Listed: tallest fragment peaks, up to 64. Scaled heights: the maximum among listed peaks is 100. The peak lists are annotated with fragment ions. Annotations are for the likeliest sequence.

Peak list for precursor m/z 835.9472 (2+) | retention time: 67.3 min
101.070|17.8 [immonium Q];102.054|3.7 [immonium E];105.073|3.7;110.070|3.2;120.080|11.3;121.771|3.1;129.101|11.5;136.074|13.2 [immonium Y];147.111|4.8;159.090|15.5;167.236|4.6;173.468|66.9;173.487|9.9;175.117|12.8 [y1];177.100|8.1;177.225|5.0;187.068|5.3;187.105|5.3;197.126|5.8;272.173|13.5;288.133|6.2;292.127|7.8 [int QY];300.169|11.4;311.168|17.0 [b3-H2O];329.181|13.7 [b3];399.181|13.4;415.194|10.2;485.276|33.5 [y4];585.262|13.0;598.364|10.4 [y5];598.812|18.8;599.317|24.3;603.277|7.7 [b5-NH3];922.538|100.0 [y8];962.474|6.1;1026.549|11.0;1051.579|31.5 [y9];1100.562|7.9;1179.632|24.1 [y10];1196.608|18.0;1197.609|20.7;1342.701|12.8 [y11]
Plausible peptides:
1. LSQYQEPLNLPNVR: 0.99
Calculated monoisotopic mass: 1669.8788 Da; Share of listed intensity explained: 47%; Cleavages seen: 7 of 13; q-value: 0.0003; Observed mass: 1669.880 Da; Order taken from the database: L1-Q3, P7-N9, P11-V13

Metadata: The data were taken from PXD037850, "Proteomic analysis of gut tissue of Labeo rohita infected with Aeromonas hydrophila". Sample species: Labeo rohita. Sample details: material: intestine tissue; treatment: vehicle (PBS injection); time: 48 hours post infection. Proteolysis was carried out with trypsin. Fragmentation by HCD; spectra measured on Orbitrap Fusion.